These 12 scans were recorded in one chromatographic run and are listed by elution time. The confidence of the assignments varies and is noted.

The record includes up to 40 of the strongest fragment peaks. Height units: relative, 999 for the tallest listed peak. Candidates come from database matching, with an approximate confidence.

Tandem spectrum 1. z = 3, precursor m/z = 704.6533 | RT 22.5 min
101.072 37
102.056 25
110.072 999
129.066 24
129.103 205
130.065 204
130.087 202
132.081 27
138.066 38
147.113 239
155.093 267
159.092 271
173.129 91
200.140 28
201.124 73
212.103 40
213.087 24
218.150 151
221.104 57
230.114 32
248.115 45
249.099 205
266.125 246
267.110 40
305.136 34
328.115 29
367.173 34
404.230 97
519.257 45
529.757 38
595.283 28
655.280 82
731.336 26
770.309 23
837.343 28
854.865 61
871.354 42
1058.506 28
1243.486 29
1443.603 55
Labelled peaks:
- y1 +K, 147.113
- y2 +A, 218.150
- y3 +W, 404.230
- y4 +D, 519.257
- y6 +PD, 731.336
- y9 +GRN, 1058.506
- y9++, 529.757
- b2 +HQ, 266.125
- b3 +T, 367.173
- b5 +VE, 595.283
- b15++, 854.865
- y1-H2O, 129.103
- y1-NH3, 130.087
- y2-H2O, 200.140
- y2-NH3, 201.124
- b2-H2O, 248.115
- b2-NH3, 249.099
- int(NP), 212.103
- int(PD), 213.087
- int(QT), 230.114
- int(PDD), 328.115
- Q immonium, 101.072
- E immonium, 102.056
- H immonium, 110.072
- W immonium, 159.092
Likeliest peptide: HQTVEQN(deam)TDGRNPDDWAK
Confidence: 60%
Lower-ranked matches: HQTVEQ(deam)NTDGRNPDDWAK (prob. 35%)

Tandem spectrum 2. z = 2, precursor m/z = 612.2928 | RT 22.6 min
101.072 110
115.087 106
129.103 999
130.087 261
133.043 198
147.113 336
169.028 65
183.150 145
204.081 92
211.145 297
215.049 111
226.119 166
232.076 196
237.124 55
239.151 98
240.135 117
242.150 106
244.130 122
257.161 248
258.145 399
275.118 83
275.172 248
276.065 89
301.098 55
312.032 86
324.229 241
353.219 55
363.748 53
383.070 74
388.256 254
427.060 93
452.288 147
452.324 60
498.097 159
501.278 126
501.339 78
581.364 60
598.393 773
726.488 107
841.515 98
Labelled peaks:
- y1 +K, 147.113
- y2 +Q, 275.172
- y3 +L, 388.256
- y4 +L, 501.339
- y5 +P, 598.393
- y6 +K, 726.488
- y6++, 363.748
- y7 +D, 841.515
- b2 +AC(cam), 232.076
- b3 +C(triox), 383.070
- b4 +D, 498.097
- y1-H2O, 129.103
- y1-NH3, 130.087
- y2-H2O, 257.161
- y2-NH3, 258.145
- y5-NH3, 581.364
- a2, 204.081
- int(PL-CO), 183.150
- int(PL), 211.145
- int(LQ), 242.150
- int(DK), 244.130
- int(C(cam)C(triox)), 312.032
- int(PLL), 324.229
- int(C(cam)C(triox)D), 427.060
- int(PLLQ), 452.288
- int(KPLL), 452.324
- Q immonium, 101.072
- C(cam) immonium, 133.043
Likeliest peptide: AC(cam)C(triox)DKPLLQK
Confidence: 90%

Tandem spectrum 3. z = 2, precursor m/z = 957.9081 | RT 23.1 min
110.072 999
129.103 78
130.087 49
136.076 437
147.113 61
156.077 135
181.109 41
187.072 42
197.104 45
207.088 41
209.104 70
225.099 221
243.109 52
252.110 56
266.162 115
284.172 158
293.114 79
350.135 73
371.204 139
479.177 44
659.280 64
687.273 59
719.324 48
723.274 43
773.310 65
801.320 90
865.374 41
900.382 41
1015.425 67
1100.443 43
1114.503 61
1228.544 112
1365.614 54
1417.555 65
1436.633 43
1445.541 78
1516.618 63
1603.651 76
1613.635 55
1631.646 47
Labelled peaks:
- y1 +K, 147.113
- y2 +H, 284.172
- y3 +S, 371.204
- y8, 1015.425
- y9 +V, 1114.503
- y10 +N, 1228.544
- y12 +AH, 1436.633
- b2 +AD, 187.072
- b3 +Y, 350.135
- b4 +E, 479.177
- b6 +AH, 687.273
- b7 +N, 801.320
- b8 +V, 900.382
- b12, 1445.541
- b12++, 723.274
- b14 +VS, 1631.646
- y1-H2O, 129.103
- y1-NH3, 130.087
- y2-H2O, 266.162
- b14-H2O, 1613.635
- a6, 659.280
- a12, 1417.555
- a14, 1603.651
- int(AH-CO), 181.109
- int(SH-CO), 197.104
- int(SH-H2O), 207.088
- int(AH), 209.104
- int(SH), 225.099
- int(HN), 252.110
- int(YE), 293.114
- H immonium, 110.072
- Y immonium, 136.076
Likeliest peptide: ADYEAHNVYAC(cam)EVSHK and a sodium ion in place of a proton (+21.982 Da), position not fixed by the fragments
Confidence: 90%

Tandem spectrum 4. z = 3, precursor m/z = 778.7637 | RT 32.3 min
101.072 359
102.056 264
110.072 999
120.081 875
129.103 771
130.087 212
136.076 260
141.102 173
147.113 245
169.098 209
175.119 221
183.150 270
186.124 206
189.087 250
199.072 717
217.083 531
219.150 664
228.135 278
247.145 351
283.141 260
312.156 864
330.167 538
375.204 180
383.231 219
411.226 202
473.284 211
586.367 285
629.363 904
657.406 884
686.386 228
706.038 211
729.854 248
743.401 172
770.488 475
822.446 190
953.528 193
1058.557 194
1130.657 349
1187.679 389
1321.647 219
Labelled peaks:
- y1 +K, 147.113
- y6, 629.363
- y10, 1187.679
- y16++, 953.528
- b2 +ES, 217.083
- b3 +L, 330.167
- y1-H2O, 129.103
- y1-NH3, 130.087
- b2-H2O, 199.072
- b3-H2O, 312.156
- b4-H2O, 411.226
- a1, 102.056
- a2, 189.087
- int(VF-CO), 219.150
- int(VQ), 228.135
- int(VF), 247.145
- int(PGQ), 283.141
- int(FVQ), 375.204
- Q immonium, 101.072
- F immonium, 120.081
- Y immonium, 136.076
Likeliest peptide: ESLVFVQTDKPIYK(cam)PGQTVK
Confidence: 20%
Lower-ranked matches: ESLVFVQTDK(cam)PIYKPGQTVK (prob. 10%)

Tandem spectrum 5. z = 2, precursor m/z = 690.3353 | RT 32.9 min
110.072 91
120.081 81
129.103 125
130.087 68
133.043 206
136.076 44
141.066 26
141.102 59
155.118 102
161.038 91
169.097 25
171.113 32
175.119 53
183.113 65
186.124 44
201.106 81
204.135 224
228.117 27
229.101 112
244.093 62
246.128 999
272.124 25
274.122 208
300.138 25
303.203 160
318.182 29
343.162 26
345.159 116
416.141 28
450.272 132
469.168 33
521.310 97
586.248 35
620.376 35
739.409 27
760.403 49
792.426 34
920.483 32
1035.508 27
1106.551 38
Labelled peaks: none made
Likeliest peptide: no reliable match

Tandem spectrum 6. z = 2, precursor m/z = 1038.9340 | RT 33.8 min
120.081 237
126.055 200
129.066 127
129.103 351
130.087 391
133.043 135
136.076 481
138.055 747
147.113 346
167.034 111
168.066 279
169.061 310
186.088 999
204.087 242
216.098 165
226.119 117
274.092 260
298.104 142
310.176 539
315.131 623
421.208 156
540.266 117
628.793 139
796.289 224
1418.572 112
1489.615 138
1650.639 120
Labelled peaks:
- y1 +K, 147.113
- y2 +Y, 310.176
- y4 +TE, 540.266
- y11, 1418.572
- y12 +A, 1489.615
- b2 +GQ, 186.088
- b3 +E, 315.131
- b7, 796.289
- y1-H2O, 129.103
- y1-NH3, 130.087
- y3-H2O, 421.208
- b2-NH3, 169.061
- b3-NH3, 298.104
- int(NT), 216.098
- F immonium, 120.081
- C(cam) immonium, 133.043
- Y immonium, 136.076
Likeliest peptide: GQELC(cam)ADYSENTFTEYK, carrying a sodium ion in place of a proton (+21.982 Da) at an undetermined site
Confidence: 90%

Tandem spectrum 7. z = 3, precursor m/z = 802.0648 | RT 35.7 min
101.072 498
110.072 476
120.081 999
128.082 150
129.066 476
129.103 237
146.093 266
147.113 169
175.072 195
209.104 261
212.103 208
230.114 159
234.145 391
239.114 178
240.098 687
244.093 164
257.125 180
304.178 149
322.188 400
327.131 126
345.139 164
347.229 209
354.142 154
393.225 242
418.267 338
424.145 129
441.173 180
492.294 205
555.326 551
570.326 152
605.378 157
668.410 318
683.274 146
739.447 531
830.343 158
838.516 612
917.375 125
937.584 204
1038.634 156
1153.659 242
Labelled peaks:
- y1 +K, 147.113
- y2 +S, 234.145
- y3 +L, 347.229
- y4 +A, 418.267
- y5 +H, 555.326
- y6 +L, 668.410
- y7 +A, 739.447
- y8 +V, 838.516
- y9 +V, 937.584
- y10 +T, 1038.634
- y11 +D, 1153.659
- b2 +QQ, 257.125
- y1-H2O, 129.103
- b2-H2O, 239.114
- b2-NH3, 240.098
- b3-NH3, 354.142
- b4-NH3, 441.173
- b7-NH3, 683.274
- b8-NH3, 830.343
- b9-NH3, 917.375
- a1, 101.072
- int(SS), 175.072
- int(HA), 209.104
- int(ALH), 322.188
- int(ALHA), 393.225
- H immonium, 110.072
- F immonium, 120.081
Likeliest peptide: QQNSQGGFSSTQ(deam)DTVVALHALSK
Confidence: 45%
Lower-ranked matches: QQNSQ(deam)GGFSSTQDTVVALHALSK (prob. 25%); QQN(deam)SQGGFSSTQDTVVALHALSK (prob. 20%)

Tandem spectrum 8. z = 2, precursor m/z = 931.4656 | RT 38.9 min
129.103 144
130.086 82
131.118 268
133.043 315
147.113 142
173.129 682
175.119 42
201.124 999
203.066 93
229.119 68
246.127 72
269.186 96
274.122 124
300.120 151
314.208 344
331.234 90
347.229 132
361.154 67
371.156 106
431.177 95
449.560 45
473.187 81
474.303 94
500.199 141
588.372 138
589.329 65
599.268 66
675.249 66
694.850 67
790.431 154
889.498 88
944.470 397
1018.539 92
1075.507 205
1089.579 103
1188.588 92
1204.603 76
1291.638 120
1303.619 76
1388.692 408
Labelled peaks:
- y1 +K, 147.113
- y3 +SL, 347.229
- y5 +QL, 588.372
- y7 +SD, 790.431
- y8 +V, 889.498
- y9 +E, 1018.539
- y10 +A, 1089.579
- y11 +D, 1204.603
- y12 +S, 1291.638
- y13 +P, 1388.692
- y13++, 694.850
- b2 +SL, 201.124
- b3 +L, 314.208
- y1-H2O, 129.103
- y1-NH3, 130.086
- a2, 173.129
- int(SD), 203.066
- int(EV), 229.119
- int(LC(cam)-CO), 246.127
- int(LC(cam)), 274.122
- int(PSD), 300.120
- int(PSDA), 371.156
- int(EVSD), 431.177
- int(PSDAE), 500.199
- int(PSDAEV), 599.268
- C(cam) immonium, 133.043
Likeliest peptide: SLLC(cam)PSDAEVSDQLSLK
Confidence: 99%

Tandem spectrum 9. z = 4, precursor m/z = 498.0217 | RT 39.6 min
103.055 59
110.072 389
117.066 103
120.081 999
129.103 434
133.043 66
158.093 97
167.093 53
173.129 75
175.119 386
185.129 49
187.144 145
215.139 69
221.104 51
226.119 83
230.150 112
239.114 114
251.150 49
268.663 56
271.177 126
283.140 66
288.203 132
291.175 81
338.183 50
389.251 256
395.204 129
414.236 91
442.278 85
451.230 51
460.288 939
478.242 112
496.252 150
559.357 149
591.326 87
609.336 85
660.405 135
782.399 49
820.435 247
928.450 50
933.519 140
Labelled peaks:
- y1 +R, 175.119
- y2 +L, 288.203
- y3 +T, 389.251
- y4 +A, 460.288
- y5 +V, 559.357
- y6 +T, 660.405
- y7 +C(cam), 820.435
- y8 +L, 933.519
- b3 +(cam)-SLH, 395.204
- b4 +T, 496.252
- b5 +L, 609.336
- b8 +FGD, 928.450
- y1-NH3, 158.093
- y2-NH3, 271.177
- y4-H2O, 442.278
- b4-H2O, 478.242
- b5-H2O, 591.326
- a1, 117.066
- a2, 230.150
- int(TL-CO), 187.144
- int(TL), 215.139
- int(HT-H2O), 221.104
- int(HT), 239.114
- int(LH), 251.150
- int(GDKL), 414.236
- H immonium, 110.072
- F immonium, 120.081
- C(cam) immonium, 133.043
Likeliest peptide: (cam)-SLHTLFGDKLC(cam)TVATLR
Confidence: 70%

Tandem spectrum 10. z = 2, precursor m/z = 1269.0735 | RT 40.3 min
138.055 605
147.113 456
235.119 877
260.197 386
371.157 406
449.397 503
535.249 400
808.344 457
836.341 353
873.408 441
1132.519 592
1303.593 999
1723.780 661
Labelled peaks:
- y1 +K, 147.113
- y2 +L, 260.197
- y7, 873.408
- y11, 1303.593
- y14 +PHW, 1723.780
- y20++, 1132.519
- b4, 371.157
- int(PH), 235.119
Likeliest peptide: TGDPSGEGLPHWPAFDQNEGYLK with a sodium ion in place of a proton (+21.982 Da) (unlocalised)
Confidence: 40%

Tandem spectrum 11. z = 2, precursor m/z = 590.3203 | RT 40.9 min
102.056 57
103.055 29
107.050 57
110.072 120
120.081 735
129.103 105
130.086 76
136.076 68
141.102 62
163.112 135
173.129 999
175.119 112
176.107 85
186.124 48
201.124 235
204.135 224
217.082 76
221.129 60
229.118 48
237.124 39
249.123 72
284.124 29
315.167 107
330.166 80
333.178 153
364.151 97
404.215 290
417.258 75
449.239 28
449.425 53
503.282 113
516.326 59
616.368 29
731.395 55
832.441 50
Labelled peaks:
- y1 +K(cam), 204.135
- y2 +E, 333.178
- y3 +A, 404.215
- y4 +V, 503.282
- y5 +L, 616.368
- y6 +D, 731.395
- y7 +T, 832.441
- b2 +SL, 201.124
- b4 +FT, 449.239
- y1-H2O, 186.124
- y2-H2O, 315.167
- a2, 173.129
- int(TD), 217.082
- int(FT-CO), 221.129
- int(DL), 229.118
- int(FT), 249.123
- int(TDL), 330.166
- int(FTD), 364.151
- E immonium, 102.056
- F immonium, 120.081
Likeliest peptide: SLFTDLVAEK(cam)
Confidence: 40%
Lower-ranked matches: SLFTDLVAE(cam)K (prob. 35%)

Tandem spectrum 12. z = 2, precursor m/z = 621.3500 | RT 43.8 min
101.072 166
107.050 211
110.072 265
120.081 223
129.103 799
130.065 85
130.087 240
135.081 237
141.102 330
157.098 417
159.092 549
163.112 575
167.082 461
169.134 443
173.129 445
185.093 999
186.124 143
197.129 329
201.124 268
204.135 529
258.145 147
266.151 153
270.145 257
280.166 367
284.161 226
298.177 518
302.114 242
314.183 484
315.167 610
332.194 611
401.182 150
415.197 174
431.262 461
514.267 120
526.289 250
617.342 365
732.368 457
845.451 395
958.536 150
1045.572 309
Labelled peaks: none made
Likeliest peptide: unknown

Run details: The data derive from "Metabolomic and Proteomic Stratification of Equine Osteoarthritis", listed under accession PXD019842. Sample origin: Equus caballus. The sample: material: synovial fluid; extract: native (no depletion). Proteolysis: trypsin. Source instrument: Q Exactive.